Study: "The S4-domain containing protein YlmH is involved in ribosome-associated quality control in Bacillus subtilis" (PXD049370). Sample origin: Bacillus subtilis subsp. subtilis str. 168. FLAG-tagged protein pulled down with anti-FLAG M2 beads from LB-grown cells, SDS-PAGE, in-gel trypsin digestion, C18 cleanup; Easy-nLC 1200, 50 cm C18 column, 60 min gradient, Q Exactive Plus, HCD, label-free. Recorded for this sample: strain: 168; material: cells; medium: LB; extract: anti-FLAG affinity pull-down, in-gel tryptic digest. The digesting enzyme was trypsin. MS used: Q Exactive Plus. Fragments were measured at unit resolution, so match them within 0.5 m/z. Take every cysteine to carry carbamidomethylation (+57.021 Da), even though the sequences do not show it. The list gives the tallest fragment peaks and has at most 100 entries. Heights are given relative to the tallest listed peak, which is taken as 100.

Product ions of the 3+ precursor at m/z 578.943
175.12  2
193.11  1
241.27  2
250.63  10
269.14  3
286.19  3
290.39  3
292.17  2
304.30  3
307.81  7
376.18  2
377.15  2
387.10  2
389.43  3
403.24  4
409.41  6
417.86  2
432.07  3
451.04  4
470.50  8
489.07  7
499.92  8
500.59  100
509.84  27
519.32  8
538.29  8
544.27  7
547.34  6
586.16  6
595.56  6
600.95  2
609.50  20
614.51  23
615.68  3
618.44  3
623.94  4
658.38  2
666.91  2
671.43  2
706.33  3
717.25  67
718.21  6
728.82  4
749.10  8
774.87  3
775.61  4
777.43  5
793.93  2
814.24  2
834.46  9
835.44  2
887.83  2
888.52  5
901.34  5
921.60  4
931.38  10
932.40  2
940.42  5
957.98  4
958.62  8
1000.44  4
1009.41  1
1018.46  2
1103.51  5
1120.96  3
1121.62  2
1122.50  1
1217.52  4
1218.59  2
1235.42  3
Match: YPDLPMPSGYNPVER
Confidence: high, 99%
Mods: none; Chemical formula: C78H115N19O24S; Calculated monoisotopic mass: 1733.8083 Da; Share of listed intensity explained: 48%; Observed mass: 1733.807 Da; Order not shown by the fragments: Y1-D3, G9-Y10
Peaks accounted for:
* 717.25 = b6
* 509.84 = y9++
* 614.51 = y5
* 609.50 = b11-H2O++
* 250.63 = y4++
* 834.46 = y7
* 499.92 = y4
* 718.21 = b6 iso1
* 586.16 = b5
* 901.34 = b8
* 940.42 = b9-H2O
* 1103.51 = b10-H2O
* 403.24 = y3
* 623.94 = y11++
* 921.60 = y8
* 1217.52 = b11-H2O
* 304.30 = y2
* 1235.42 = b11
* 618.44 = b11++
* 286.19 = y2-H2O
* 615.68 = y5 iso1
* 814.24 = b7
* 417.86 = y7++
* 175.12 = y1
* 1218.59 = b11-H2O iso1
* 376.18 = b3
* 1121.62 = b10
* 835.44 = y7 iso1
* 1018.46 = y9
* 1122.50 = b10 iso1